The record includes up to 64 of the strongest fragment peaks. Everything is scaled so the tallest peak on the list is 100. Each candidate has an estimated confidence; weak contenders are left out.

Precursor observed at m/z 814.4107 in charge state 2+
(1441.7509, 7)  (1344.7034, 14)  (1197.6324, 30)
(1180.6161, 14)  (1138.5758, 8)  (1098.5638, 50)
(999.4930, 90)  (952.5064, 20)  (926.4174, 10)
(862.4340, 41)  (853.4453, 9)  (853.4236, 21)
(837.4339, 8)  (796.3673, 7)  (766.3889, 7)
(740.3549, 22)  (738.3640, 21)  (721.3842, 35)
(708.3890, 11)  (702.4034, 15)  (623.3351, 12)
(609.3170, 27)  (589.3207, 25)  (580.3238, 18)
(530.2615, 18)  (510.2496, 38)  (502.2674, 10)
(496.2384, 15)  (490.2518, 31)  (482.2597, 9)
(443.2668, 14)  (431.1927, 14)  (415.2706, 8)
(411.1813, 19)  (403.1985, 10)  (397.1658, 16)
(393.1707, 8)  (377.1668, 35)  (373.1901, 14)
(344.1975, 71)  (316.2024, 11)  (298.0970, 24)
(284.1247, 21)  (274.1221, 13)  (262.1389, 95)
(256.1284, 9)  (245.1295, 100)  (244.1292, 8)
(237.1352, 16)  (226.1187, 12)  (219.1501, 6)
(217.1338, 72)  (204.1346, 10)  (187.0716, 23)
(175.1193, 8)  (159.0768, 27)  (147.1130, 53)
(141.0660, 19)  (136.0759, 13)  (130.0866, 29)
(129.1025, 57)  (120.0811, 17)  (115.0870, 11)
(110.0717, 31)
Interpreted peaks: 147.1130 [y1 +K] | 262.1389 [y2 +D] | 377.1668 [y3 +D] | 490.2518 [y4 +L] | 589.3207 [y5 +V] | 702.4034 [y6 +I] | 862.4340 [y7 +C[Carbamidomethyl]] | 999.4930 [y8 +H] | 1098.5638 [y9 +V] | 1197.6324 [y10 +V] | 1344.7034 [y11 +F] | 1441.7509 [y12 +P] | 721.3842 [y12^2] | 187.0716 [b2 +GE] | 284.1247 [b3 +P] | 431.1927 [b4 +F] | 530.2615 [b5 +V] | 766.3889 [b7 +VH] | 926.4174 [b8 +C[Carbamidomethyl]] | 1138.5758 [b10 +IV] | 129.1025 [y1-18] | 130.0866 [y1-17] | 244.1292 [y2-18] | 159.0768 [a2] | 256.1284 [a3] | 403.1985 [a4] | 502.2674 [a5] | 217.1338 [int(PF-28)] | 237.1352 [int(VH)] | 245.1295 [int(PF)] | 274.1221 [int(C[Carbamidomethyl]I)] | 298.0970 [int(HC[Carbamidomethyl])] | 344.1975 [int(PFV)] | 373.1901 [int(C[Carbamidomethyl]IV)] | 397.1658 [int(VHC[Carbamidomethyl])] | 411.1813 [int(HC[Carbamidomethyl]I)] | 443.2668 [int(PFVV)] | 510.2496 [int(VHC[Carbamidomethyl]I)] | 580.3238 [int(PFVVH)] | 740.3549 [int(PFVVHC[Carbamidomethyl])] | 110.0717 [imm. H] | 120.0811 [imm. F]
Call: GEPFVVHC[Carbamidomethyl]IVLDDK - very high, 99%
Calculated monoisotopic mass: 1626.8076 Da | Mass error: -0.4 ppm | Observed mass: 1626.807 Da

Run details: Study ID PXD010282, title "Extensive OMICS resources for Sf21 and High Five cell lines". Species in the dataset: Spodoptera frugiperda and Trichoplusia ni. The sample: strain: Sf21; material: cells; extract: tryptic peptides, high pH reversed-phase prefractionated; method: MaxQuant Andromeda peak list, HCD FTMS. For digestion, trypsin was used. Peaks come from MaxQuant's processed lists, in which most multiply charged fragments are given as 1+.